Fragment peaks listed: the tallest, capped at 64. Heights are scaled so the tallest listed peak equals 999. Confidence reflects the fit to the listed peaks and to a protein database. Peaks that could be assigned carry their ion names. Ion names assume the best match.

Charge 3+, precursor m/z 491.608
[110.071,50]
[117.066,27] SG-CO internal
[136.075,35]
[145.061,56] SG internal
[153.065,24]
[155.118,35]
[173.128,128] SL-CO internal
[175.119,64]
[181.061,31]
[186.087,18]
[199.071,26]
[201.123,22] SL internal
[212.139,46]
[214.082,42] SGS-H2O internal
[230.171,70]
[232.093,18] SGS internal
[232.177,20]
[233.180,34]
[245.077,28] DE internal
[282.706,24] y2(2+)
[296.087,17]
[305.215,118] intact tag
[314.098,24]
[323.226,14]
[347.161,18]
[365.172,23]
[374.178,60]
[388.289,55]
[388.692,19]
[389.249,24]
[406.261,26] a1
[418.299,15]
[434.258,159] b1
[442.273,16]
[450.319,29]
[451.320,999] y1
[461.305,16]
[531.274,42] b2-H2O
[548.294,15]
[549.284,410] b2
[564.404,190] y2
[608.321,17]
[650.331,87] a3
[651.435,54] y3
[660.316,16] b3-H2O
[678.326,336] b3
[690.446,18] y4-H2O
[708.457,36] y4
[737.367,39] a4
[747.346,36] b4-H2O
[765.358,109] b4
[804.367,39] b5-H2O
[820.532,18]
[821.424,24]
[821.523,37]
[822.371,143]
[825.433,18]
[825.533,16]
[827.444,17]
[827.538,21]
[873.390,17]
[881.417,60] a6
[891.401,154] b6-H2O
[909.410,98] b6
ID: (+304.21)-EDESGSLK(+304.21)
Match probability: 99%
Other possibilities: none in contention
PTMs: a TMTpro tag on the N-terminus and a TMTpro tag on K8
Elemental formula: C50[13C]14H107N11[15N]4O23
Calculated monoisotopic mass: 1471.8015 Da
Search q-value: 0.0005
Precursor neutral mass: 1471.802 Da
Stretches of unproven order: none

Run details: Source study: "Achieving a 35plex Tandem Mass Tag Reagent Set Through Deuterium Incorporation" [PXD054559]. The sample was obtained from Homo sapiens. Sample conditions: material: cells. Digestion was done with trypsin. Which fragmentation method? HCD.